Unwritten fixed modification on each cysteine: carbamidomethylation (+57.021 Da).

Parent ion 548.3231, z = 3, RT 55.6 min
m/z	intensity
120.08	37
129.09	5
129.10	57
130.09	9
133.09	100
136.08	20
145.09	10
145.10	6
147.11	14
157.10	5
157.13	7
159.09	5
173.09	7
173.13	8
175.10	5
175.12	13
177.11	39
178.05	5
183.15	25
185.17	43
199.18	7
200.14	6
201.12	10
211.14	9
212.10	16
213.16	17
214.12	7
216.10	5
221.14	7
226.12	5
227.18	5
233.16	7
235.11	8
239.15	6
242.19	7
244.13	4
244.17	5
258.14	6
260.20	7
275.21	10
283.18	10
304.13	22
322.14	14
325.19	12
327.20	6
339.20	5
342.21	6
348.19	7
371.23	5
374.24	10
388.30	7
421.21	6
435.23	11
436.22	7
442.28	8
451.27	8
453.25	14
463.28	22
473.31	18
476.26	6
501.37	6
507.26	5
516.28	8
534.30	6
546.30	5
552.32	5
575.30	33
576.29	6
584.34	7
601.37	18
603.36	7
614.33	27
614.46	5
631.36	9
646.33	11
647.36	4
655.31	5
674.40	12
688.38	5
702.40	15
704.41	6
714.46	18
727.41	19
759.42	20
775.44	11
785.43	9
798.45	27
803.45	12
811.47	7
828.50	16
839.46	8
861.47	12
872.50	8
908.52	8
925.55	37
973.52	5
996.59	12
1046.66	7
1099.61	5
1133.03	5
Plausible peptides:
  VISSFIAPNLQVNLK [high, 99%]
Modified residues: none
Monoisotopic mass: 1641.9454 Da
Precursor error: +1.3 ppm
Intensity explained: 37%
Backbone bonds with an ion: 11 of 14
Source protein: GST N-terminal domain-containing protein (FUG_LOCUS477620, A0A4U9EKF8)
Residues: 166-180
Organism: Gibberella zeae
Residues the ladder does not order: V1-I2, S3-F5
Peak labels: F immonium = 120.08 | y1-H2O+ = 129.10 | y1-NH3+ = 130.09 | y1+ = 147.11 | a2+ = 185.17 | b2+ = 213.16 | y2-H2O+ = 242.19 | y2+ = 260.20 | int SSF-H2O = 304.13 | int SSF = 322.14 | int PNL = 325.19 | int SFI = 348.19 | y3+ = 374.24 | int ISSF = 435.23 | int PNLQ = 453.25 | y8++ = 463.28 | y4+ = 473.31 | b5-H2O+ = 516.28 | b5+ = 534.30 | int PNLQV = 552.32 | y5+ = 601.37 | y6+ = 714.46 | y7-NH3+ = 811.47 | y7+ = 828.50 | y8-NH3+ = 908.52 | y8+ = 925.55 | y9+ = 996.59
Another precursor seems to contribute: GVVNTCTLAIYYLR (3+), giving b2+ = 157.10 | y1+ = 175.12 | y3+ = 451.27 | y4+ = 614.33 | y5+ = 727.41 | y6+ = 798.45

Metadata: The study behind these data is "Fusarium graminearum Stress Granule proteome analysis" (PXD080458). Species: Fusarium graminearum. Recorded for this sample: extract: stress granule-enriched fraction. Proteins were subjected to digestion with trypsin. Instrument | Q Exactive.